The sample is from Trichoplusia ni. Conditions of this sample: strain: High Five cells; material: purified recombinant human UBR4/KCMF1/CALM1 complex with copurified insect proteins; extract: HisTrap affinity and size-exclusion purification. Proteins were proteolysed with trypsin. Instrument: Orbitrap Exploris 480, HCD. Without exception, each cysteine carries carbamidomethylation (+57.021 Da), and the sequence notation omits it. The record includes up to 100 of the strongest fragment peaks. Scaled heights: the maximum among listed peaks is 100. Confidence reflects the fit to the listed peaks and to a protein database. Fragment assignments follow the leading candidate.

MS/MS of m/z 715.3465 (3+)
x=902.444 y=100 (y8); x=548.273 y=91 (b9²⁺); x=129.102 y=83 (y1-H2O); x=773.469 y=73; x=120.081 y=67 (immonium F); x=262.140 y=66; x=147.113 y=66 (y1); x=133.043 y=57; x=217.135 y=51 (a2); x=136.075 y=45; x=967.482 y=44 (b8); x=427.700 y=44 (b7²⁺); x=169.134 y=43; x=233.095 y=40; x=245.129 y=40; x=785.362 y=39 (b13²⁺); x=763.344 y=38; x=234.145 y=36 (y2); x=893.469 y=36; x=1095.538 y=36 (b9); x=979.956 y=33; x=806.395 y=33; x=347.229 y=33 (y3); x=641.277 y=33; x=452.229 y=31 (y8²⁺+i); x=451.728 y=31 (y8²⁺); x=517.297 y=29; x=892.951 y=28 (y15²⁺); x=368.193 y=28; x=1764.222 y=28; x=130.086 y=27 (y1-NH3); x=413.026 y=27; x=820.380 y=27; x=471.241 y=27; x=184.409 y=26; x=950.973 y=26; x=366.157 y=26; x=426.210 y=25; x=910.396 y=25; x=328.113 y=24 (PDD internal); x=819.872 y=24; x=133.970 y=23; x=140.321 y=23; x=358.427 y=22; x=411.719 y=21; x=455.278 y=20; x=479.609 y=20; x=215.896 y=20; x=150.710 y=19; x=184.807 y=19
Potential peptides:
#1 IMDHRNSLQFPDDVEISK [0.90]
PTMs: none
Formula: C92H146N26O31S
Intensity explained: 44%
Bond coverage: 9 of 17
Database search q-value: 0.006
Source protein: Rho-associated protein kinase let-502 (LOC113493196, A0A7E5VF05)
Residues: 292-309
Order not shown by the fragments: I1-D3, H4-S7, P11-D13, V14-E15